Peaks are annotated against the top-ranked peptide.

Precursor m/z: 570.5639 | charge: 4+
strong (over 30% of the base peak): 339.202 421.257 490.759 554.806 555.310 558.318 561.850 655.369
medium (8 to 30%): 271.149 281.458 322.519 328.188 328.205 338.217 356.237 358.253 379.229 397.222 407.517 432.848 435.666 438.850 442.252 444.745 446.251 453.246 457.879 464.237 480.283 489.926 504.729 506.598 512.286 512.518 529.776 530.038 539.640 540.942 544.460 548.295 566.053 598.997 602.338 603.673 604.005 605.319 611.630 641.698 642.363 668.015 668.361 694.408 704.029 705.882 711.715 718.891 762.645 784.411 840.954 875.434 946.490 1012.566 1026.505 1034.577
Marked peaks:
421.257 → y3 +FVR
558.318 → y4 +H
655.369 → y5 +P
328.188 → y5^2+
490.759 → y8^2+ +STH
554.806 → y9^2+ +K
668.361 → y11^2+ +NL
718.891 → y12^2+ +T
784.411 → y13^2+ +M
840.954 → y14^2+ +L
603.673 → y15^3+ +K
529.776 → b9^2+
271.149 → y4-NH3^2+
602.338 → y10-H2O^2+
464.237 → b8-NH3^2+
566.053 → precursor-H2O^4+
604.005 → y15^3+ M+1
Leading candidate: ENLNKLMTNLKSTHPHFVR
Confidence: very likely, 90%
Theoretical neutral mass: 2278.2005 Da
Error: +11.4 ppm
Protein match: Myosin-4 (Myh4, Q5SX39)
Residues: 657-675
Observed mass: 2278.226 Da
Residues whose order the peaks leave open: E1-N4, S12-H14, F17-R19

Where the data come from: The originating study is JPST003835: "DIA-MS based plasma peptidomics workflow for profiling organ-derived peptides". The material is from Mus musculus. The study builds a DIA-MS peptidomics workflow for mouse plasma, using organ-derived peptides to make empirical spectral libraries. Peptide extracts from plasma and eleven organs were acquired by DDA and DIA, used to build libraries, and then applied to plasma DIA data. No protease was added before measurement. The peptides were measured on timsTOF HT.